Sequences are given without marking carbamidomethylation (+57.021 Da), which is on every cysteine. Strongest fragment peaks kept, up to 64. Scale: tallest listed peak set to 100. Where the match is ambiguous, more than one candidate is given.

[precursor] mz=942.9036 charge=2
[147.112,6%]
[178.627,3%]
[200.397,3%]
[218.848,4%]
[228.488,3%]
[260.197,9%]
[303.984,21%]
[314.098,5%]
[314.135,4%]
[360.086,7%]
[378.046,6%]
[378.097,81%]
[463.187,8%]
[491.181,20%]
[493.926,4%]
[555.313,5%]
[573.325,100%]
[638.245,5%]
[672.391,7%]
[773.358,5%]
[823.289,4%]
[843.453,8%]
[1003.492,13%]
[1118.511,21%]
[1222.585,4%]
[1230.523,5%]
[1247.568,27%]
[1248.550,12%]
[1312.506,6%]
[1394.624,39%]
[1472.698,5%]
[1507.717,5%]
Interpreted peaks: 147.112 -> y1+; 260.197 -> y2+; 573.325 -> y5+; 672.391 -> y6+; 843.453 -> y8+; 1003.492 -> y9+; 1118.511 -> y10+; 1247.568 -> y11+; 1394.624 -> y12+; 1507.717 -> y13+; 378.097 -> b3+; 491.181 -> b4+; 638.245 -> b5+; 1312.506 -> b11+; 555.313 -> y5-H2O+; 1230.523 -> y11-NH3+; 314.098 -> b3-CH4SO+; 360.086 -> b3-H2O+; 463.187 -> a4+; 314.135 -> internal-PSE
Top candidate: DDM[+15.9949]IFEDCGNVPSELK
Est. probability: 99%
Molecular formula: C78H121N19O31S2 | Explained intensity: 84% | Cleavages seen: 10 of 15 | Protein's organism: Bos taurus | Order not fixed by the main ion series: D1-M3, G9-N10, P12-E14

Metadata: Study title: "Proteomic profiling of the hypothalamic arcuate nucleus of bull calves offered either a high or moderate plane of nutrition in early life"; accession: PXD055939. The biological material was derived from Bos taurus. Digest: trypsin. The instrument in this experiment was Q Exactive HF; ions were fragmented by HCD.